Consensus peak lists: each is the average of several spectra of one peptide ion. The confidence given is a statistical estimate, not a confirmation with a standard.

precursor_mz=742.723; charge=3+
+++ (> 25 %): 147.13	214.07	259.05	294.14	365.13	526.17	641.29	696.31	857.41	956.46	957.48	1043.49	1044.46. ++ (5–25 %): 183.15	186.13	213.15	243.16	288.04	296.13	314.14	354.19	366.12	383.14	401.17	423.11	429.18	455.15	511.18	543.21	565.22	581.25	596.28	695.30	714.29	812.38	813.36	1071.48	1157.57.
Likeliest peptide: VNVSELAVEELSVSEYLAFK
Conf.: secure
Modifications: none; Chemical formula: C101H160N22O34; Calculated monoisotopic mass: 2225.1467 Da; Bond coverage: 9 of 19; Residues whose order the peaks leave open: V1-N2, V3-V8, E9-L11, S14-E15, Y16-L17
Peaks accounted for:
857.41: y7
214.07: b2
1043.49: y9
294.14: y2
365.13: y3
956.46: y8
1044.46: y9 isotope
147.13: y1
641.29: y5
696.31: b7-NH3
812.38: b8
183.15: y3^2+
383.14: b4-NH3
429.18: y7^2+
186.13: a2
695.30: b7-H2O
366.12: y3 isotope
296.13: b3-NH3
511.18: b5-H2O

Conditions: This sample is of Zea mays origin. The fragments were produced by HCD. The fragment scans are low resolution (about ±0.5 m/z).